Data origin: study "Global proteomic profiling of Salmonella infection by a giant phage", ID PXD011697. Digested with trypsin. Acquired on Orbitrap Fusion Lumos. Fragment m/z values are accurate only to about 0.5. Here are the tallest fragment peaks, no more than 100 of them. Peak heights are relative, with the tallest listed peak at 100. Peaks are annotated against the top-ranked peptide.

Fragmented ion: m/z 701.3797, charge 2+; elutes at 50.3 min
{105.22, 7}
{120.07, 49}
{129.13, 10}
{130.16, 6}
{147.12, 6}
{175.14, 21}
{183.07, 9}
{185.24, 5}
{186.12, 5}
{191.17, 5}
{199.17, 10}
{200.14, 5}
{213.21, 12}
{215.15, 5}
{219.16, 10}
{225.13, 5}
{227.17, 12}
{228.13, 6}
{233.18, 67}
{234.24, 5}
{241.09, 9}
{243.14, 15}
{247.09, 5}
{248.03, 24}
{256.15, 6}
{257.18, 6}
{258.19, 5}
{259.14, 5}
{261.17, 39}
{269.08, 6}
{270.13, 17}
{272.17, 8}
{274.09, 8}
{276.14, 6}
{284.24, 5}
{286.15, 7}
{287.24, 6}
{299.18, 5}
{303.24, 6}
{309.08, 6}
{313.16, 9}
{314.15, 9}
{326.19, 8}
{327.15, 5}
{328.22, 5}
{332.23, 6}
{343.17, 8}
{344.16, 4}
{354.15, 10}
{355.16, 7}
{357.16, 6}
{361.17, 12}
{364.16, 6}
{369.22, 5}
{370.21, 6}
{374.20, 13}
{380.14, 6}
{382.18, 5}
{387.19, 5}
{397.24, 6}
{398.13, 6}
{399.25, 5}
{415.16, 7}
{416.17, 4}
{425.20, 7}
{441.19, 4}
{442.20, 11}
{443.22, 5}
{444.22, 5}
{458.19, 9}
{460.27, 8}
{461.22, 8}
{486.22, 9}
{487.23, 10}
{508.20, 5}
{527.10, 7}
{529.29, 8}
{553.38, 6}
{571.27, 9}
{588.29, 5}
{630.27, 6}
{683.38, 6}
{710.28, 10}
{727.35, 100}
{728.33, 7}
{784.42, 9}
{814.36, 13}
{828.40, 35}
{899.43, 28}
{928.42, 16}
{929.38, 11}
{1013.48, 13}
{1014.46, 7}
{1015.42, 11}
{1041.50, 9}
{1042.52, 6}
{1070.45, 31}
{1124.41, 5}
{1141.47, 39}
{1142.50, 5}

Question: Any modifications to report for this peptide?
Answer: Yes, namely methylation on E9.

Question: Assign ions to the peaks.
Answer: 175.14 y1 +R, 303.24 y2 +Q, 374.20 y3 +A, 487.23 y4 +L, 630.27 y5 +E(+14.02), 727.35 y6 +P, 364.16 y6 2+, 828.40 y7 +T, 899.43 y8 +A, 1013.48 y9 +N, 1070.45 y10 +G, 1141.47 y11 +A, 571.27 y11 2+, 261.17 b2 +LF, 332.23 b3 +A, 286.15 y2-NH3, 357.16 y3-NH3, 710.28 y6-NH3, 243.14 b2-H2O, 314.15 b3-H2O, 486.22 b5-NH3, 233.18 a2, 361.17 a4, 120.07 immonium F, 728.33 y6 isotope, 1014.46 y9 isotope, 1142.50 y11 isotope

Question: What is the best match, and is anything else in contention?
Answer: LFAGNATPE(+14.02)LAQR
Confidence: 0.90

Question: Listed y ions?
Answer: y1, y2, y3, y4, y5, y6, y7, y8, y9, y10 and y11.

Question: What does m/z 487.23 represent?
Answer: At m/z 487.23 the ion is y4, which denotes the last 4 residues (LAQR), charge 1+.